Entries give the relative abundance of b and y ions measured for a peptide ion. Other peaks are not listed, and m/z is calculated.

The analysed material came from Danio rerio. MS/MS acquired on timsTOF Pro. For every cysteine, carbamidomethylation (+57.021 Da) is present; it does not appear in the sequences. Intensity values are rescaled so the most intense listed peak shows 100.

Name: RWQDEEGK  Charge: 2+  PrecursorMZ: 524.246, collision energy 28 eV
peak 204.134 18 <y2>
peak 333.177 43 <y3>
peak 343.188 9 <b2>
peak 462.219 100 <y4>
peak 471.246 23 <b3>
peak 577.246 22 <y5>
peak 586.273 62 <b4>
peak 705.305 22 <y6>
peak 715.316 89 <b5>
peak 844.358 59 <b6>
peak 891.384 7 <y7>
peak 901.380 32 <b7>

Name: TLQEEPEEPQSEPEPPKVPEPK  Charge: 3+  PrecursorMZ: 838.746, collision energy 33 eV
peak 215.139 28 <b2>
peak 343.198 43 <b3>
peak 373.208 48 <y3>
peak 446.269 100 <y8 2+>
peak 470.261 29 <y4>
peak 472.240 62 <b4>
peak 559.316 50 <y10 2+>
peak 601.283 52 <b5>
peak 667.354 47 <y12 2+>
peak 779.909 59 <y14 2+>
peak 827.378 10 <b7>
peak 844.430 46 <y15 2+>
peak 891.530 9 <y8>
peak 908.952 33 <y16 2+>
peak 956.421 10 <b8>
peak 957.478 20 <y17 2+>
peak 1022.000 18 <y18 2+>
peak 1022.989 28 <b18 2+>
peak 1086.521 65 <y19 2+>
peak 1117.625 20 <y10>
peak 1150.550 46 <y20 2+>

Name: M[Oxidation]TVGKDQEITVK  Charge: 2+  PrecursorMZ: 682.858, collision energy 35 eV
peak 246.181 38 <y2>
peak 347.229 100 <y3>
peak 348.159 92 <b3>
peak 460.313 18 <y4>
peak 533.275 54 <b5>
peak 648.302 78 <b6>
peak 717.414 50 <y6>
peak 832.441 60 <y7>
peak 960.536 58 <y8>
peak 1017.557 64 <y9>
peak 1116.626 18 <y10>

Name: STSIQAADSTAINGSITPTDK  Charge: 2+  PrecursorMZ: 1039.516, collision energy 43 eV
peak 262.140 53 <y2>
peak 363.187 41 <y3>
peak 389.203 48 <b4>
peak 460.240 63 <y4>
peak 517.262 59 <b5>
peak 561.288 90 <y5>
peak 588.299 100 <b6>
peak 659.336 30 <b7>
peak 674.372 51 <y6>
peak 761.404 41 <y7>
peak 774.363 48 <b8>
peak 818.425 26 <y8>
peak 861.395 24 <b9>
peak 932.468 23 <y9>
peak 962.443 45 <b10>
peak 1033.480 23 <b11>
peak 1045.552 30 <y10>
peak 1116.589 51 <y11>
peak 1146.564 51 <b12>
peak 1217.637 10 <y12>
peak 1304.669 51 <y13>

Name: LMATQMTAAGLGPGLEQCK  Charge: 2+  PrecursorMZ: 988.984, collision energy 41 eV
peak 417.217 42 <b4>
peak 545.275 100 <b5>
peak 564.245 18 <y4>
peak 676.316 50 <b6>
peak 677.329 66 <y5>
peak 831.403 18 <y7>
peak 848.400 18 <b8>
peak 888.424 100 <y8>
peak 976.459 38 <b10>
peak 1001.508 22 <y9>
peak 1058.530 26 <y10>
peak 1089.543 28 <b11>
peak 1129.567 68 <y11>
peak 1146.565 72 <b12>
peak 1432.692 38 <y14>

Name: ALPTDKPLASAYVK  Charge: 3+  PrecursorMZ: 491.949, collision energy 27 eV
peak 246.181 48 <y2>
peak 282.181 25 <b3>
peak 313.679 29 <b6 2+>
peak 319.679 30 <y6 2+>
peak 362.205 26 <b7 2+>
peak 409.245 24 <y3>
peak 418.747 22 <b8 2+>
peak 424.747 20 <y8 2+>
peak 480.282 33 <y4>
peak 488.795 71 <y9 2+>
peak 546.308 34 <y10 2+>
peak 567.314 55 <y5>
peak 596.832 48 <y11 2+>
peak 626.351 31 <b6>
peak 638.351 62 <y6>
peak 645.359 52 <y12 2+>
peak 723.404 27 <b7>
peak 751.435 44 <y7>
peak 848.488 100 <y8>
peak 976.583 21 <y9>
peak 1091.609 12 <y10>
peak 1192.657 12 <y11>

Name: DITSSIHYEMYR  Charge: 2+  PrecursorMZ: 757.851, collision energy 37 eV
peak 229.118 100 <b2>
peak 330.166 41 <b3>
peak 469.223 81 <y3>
peak 504.230 30 <b5>
peak 598.265 59 <y4>
peak 754.373 45 <b7>
peak 761.329 34 <y5>
peak 898.388 52 <y6>
peak 1011.472 17 <y7>
peak 1098.504 28 <y8>

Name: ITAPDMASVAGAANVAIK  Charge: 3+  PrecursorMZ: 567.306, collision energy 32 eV
peak 215.139 31 <b2>
peak 260.197 44 <y2>
peak 286.176 27 <b3>
peak 331.234 89 <y3>
peak 343.713 32 <y7 2+>
peak 383.229 26 <b4>
peak 407.743 29 <y9 2+>
peak 430.302 81 <y4>
peak 457.277 6 <y10 2+>
peak 498.256 32 <b5>
peak 544.345 29 <y5>
peak 615.382 100 <y6>
peak 629.296 49 <b6>
peak 686.420 14 <y7>
peak 700.333 40 <b7>
peak 707.872 16 <y15 2+>
peak 743.390 6 <y16 2+>
peak 743.441 31 <y8>
peak 787.365 33 <b8>
peak 814.478 22 <y9>
peak 886.434 42 <b9>
peak 913.547 7 <y10>
peak 957.471 13 <b10>
peak 1000.579 8 <y11>
peak 1071.616 7 <y12>
peak 1085.530 14 <b12>
peak 1317.683 20 <y14>

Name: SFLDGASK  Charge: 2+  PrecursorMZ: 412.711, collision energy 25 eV
peak 234.145 60 <y2>
peak 235.108 8 <b2>
peak 305.182 33 <y3>
peak 362.203 100 <y4>
peak 477.230 80 <y5>
peak 590.314 49 <y6>
peak 737.383 40 <y7>

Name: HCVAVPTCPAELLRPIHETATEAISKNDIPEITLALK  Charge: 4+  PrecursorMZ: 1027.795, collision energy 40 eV
peak 260.197 36 <y2>
peak 298.097 36 <b2>
peak 397.165 74 <b3>
peak 442.776 61 <y8 2+>
peak 468.202 14 <b4>
peak 567.271 86 <b5>
peak 658.450 79 <y6>
peak 677.901 38 <y12 2+>
peak 721.417 100 <y13 2+>
peak 777.959 70 <y14 2+>
peak 787.492 26 <y7>
peak 813.477 82 <y15 2+>
peak 884.545 15 <y8>
peak 1112.656 58 <y10>
peak 1226.699 52 <y11>